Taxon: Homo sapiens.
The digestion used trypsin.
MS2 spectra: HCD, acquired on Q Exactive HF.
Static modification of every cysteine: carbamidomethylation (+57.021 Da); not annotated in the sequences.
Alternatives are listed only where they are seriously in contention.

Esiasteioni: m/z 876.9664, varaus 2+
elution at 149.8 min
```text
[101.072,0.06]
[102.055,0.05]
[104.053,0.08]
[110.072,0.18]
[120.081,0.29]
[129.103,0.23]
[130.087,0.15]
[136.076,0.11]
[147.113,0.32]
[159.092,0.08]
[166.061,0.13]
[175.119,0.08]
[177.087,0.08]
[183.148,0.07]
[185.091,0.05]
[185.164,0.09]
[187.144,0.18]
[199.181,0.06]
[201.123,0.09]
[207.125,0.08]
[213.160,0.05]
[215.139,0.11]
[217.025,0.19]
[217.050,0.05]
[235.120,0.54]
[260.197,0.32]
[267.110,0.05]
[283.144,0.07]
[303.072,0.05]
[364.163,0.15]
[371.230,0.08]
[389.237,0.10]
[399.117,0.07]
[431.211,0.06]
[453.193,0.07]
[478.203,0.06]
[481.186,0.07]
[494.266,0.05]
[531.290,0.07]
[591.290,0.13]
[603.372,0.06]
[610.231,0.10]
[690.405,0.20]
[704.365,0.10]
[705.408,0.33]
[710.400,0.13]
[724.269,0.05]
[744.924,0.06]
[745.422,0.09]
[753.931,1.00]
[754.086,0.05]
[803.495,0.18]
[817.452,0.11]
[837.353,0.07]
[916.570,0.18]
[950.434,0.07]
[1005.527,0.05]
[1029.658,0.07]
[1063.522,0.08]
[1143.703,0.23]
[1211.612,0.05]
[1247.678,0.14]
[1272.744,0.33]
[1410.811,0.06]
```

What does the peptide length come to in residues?
15 residues.

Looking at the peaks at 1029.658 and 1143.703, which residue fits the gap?
The observed gap, 114.045, agrees with the residue mass of asparagine (N), 114.043.

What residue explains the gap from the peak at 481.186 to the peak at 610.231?
The gap amounts to 129.045; the matching residue is glutamate (E) at residue mass 129.043.

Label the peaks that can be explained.
y1 +K: 147.113
y2 +I: 260.197
y3 +E: 389.237
y5 +TL: 603.372
y6 +S: 690.405
y7 +L: 803.495
y8 +L: 916.570
y9 +I: 1029.658
y10 +N: 1143.703
y11 +E: 1272.744
y12++ +H: 705.408
y13++ +P: 753.931
b4: 481.186
b5 +E: 610.231
b6 +N: 724.269
b7 +I: 837.353
b8 +L: 950.434
b9 +L: 1063.522
y1-H2O: 129.103
y1-NH3: 130.087
y3-H2O: 371.230
y13-H2O++: 744.924
y13-NH3++: 745.422
a4: 453.193
int TL-CO: 187.144
int LS: 201.123
int PH-CO: 207.125
int TL: 215.139
int PH: 235.120
int HE: 267.110
int PHE: 364.163
int STLE: 431.211
int PHEN: 478.203
int PHENI: 591.290
immonium E: 102.055
immonium M: 104.053
immonium H: 110.072

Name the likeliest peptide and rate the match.
1) MDPHENILLSTLEIK, confident, 99%